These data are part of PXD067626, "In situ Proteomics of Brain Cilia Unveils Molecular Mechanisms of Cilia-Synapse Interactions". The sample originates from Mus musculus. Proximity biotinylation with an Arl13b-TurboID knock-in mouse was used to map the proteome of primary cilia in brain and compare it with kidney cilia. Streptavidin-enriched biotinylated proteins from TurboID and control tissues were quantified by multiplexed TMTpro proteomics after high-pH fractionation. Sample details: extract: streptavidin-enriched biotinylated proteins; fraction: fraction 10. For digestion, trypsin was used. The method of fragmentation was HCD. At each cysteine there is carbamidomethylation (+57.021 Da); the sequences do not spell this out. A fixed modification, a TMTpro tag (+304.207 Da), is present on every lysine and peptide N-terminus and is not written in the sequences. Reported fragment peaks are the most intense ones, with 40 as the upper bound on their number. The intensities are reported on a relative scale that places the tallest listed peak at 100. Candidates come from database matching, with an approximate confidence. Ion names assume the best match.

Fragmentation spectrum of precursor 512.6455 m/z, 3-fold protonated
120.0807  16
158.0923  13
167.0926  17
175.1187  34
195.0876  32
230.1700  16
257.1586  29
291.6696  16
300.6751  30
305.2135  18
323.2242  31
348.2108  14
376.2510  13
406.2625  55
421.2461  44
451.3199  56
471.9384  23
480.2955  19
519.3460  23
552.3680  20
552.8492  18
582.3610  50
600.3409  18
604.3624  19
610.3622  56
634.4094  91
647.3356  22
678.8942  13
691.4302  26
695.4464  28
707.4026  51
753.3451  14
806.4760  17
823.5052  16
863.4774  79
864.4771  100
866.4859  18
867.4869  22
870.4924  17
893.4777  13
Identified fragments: 451.3199 -> y1; 582.3610 -> y2; 695.4464 -> y3; 823.5052 -> y4; 376.2510 -> b1; 257.1586 -> b2^2; 600.3409 -> b3; 300.6751 -> b3^2; 421.2461 -> b5^2; 806.4760 -> y4-NH3; 291.6696 -> b3-H2O^2; 348.2108 -> b4-H2O^2; 305.2135 -> tag ion
Interpretation: AHSIQIMK
Certainty: confident
Modifications: only the fixed ones
Chemical formula: C56[13C]14H120N14[15N]4O17S
Theoretical neutral mass: 1534.9151 Da
Intensity explained: 29%
Protein match: Large ribosomal subunit protein eL20 (Rpl18a, P62717)
Position in protein: 121-128
Taxon: Mus musculus
Observed mass: 1534.915 Da